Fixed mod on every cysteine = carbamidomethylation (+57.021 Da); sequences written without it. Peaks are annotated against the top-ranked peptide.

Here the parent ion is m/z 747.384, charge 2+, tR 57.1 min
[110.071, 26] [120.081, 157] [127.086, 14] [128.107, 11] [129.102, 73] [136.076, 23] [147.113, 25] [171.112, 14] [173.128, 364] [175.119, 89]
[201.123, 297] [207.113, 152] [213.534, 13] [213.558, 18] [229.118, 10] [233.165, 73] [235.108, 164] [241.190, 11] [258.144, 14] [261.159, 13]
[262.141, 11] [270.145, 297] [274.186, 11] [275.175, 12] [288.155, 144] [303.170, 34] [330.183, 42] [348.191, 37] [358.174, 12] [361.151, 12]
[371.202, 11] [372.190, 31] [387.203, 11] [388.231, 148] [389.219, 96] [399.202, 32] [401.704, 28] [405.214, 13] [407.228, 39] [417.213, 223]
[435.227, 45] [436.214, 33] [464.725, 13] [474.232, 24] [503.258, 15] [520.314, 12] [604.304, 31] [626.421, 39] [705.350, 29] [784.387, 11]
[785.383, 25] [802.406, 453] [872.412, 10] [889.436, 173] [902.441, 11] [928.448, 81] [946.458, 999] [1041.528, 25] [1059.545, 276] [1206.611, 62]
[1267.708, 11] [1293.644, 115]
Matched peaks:
- 175.119: y1+
- 274.186: y2+
- 388.231: y3+
- 503.258: y4+
- 604.304: y5+
- 705.350: y6+
- 802.406: y7+
- 401.704: y7++
- 889.436: y8+
- 946.458: y9+
- 1059.545: y10+
- 1206.611: y11+
- 1293.644: y12+
- 201.123: b2+
- 288.155: b3+
- 435.227: b4+
- 371.202: y3-NH3+
- 784.387: y7-H2O+
- 785.383: y7-NH3+
- 872.412: y8-NH3+
- 436.214: y8-H2O++
- 928.448: y9-H2O+
- 464.725: y9-H2O++
- 1041.528: y10-H2O+
- 270.145: b3-H2O+
- 417.213: b4-H2O+
- 173.128: a2+
- 407.228: a4+
- 171.112: int IG
- 207.113: int SF-CO
- 233.165: int FI-CO
- 235.108: int SF
- 258.144: int IGS
- 261.159: int FI
- 330.183: int ISF-H2O
- 348.191: int ISF
- 405.214: int SFIG
- 120.081: imm. F
Sequence: SISFIGSPTTDNVR, 99%
PTMs: none
Calculated mass: 1492.7522 Da
Intensity explained: 89%
Cleavages seen: 12 of 13
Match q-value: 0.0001
From protein: Reelin (DPMN_004902, A0A9D4RW06)
Species: Dreissena polymorpha
Neutral mass: 1492.753 Da
Residues whose order the peaks leave open: S1-I2

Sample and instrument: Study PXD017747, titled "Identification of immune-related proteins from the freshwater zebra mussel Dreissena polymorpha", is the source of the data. Taxonomy: Dreissena polymorpha. The digesting enzyme was trypsin. MS instrument: Q Exactive HF.